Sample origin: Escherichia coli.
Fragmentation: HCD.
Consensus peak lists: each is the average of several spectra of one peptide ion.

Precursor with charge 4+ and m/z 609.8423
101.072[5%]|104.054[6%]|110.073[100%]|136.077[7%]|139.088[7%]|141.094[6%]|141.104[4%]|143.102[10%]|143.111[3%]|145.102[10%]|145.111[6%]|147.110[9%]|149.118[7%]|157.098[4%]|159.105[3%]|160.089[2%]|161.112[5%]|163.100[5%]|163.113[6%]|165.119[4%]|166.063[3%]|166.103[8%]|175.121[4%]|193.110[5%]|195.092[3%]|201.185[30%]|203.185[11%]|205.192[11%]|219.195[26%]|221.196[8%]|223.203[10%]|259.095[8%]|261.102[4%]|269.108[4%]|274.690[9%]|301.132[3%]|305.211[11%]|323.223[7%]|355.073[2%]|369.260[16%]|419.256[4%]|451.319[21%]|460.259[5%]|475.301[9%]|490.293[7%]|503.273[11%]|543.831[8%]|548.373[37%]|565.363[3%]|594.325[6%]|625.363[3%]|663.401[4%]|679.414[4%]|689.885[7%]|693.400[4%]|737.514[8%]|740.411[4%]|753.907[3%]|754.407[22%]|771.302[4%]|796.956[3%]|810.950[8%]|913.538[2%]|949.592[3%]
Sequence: (itraq8)-K(itraq8)PDHYEEIHMPK(itraq8) - 99%
Modified residues: an iTRAQ 8-plex tag on the N-terminus, an iTRAQ 8-plex tag on K1 and an iTRAQ 8-plex tag on K12
Chemical formula: C89[13C]21H174N27[15N]3O29S
Monoisotopic mass: 2435.3399 Da
Cleavages seen: 10 of 11
Organism: Escherichia coli
Order taken from the database: P2-D3
Matched peaks:
104.054: immonium M
110.073: immonium H
136.077: immonium Y
259.095: internal-EE
269.108: internal-HM
274.690: y2++
301.132: internal-HY
305.211: whole tag
369.260: b1++
451.319: y1
460.259: b6+++
475.301: b3++
503.273: b7+++
543.831: b4++
548.373: y2
594.325: y7++
625.363: b5++
679.414: y3
689.885: b6++
737.514: b1
754.407: b7++
771.302: internal-PDHYEE
810.950: b8++
949.592: b3